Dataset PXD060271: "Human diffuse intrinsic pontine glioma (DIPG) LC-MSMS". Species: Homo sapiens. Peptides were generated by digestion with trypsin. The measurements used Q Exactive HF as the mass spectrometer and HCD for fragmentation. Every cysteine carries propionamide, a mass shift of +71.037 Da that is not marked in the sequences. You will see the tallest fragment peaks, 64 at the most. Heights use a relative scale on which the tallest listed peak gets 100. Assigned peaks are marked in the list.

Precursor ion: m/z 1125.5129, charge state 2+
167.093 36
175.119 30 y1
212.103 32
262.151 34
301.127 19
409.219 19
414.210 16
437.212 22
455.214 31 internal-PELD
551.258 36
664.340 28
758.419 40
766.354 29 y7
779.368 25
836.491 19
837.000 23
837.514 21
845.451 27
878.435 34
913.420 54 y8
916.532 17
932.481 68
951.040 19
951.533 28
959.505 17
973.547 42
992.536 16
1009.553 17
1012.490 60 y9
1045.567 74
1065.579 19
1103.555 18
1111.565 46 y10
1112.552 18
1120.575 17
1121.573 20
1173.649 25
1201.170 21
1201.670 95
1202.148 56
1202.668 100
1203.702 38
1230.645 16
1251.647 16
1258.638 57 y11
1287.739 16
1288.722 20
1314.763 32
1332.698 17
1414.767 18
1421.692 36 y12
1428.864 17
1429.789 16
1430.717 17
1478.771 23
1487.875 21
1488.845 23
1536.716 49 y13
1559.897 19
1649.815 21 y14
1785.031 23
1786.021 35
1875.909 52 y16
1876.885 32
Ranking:
#1 EACPELDYFVVFSSVSCGR (confident, 99%)
Formula: C99H148N24O32S2 | Calculated mass: 2249.0133 Da | Precursor error: -0.9 ppm | Cleavages seen: 10 of 18 | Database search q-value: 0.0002 | Organism: Homo sapiens | Order not shown by the fragments: E1-C3, P4-E5, S13-G18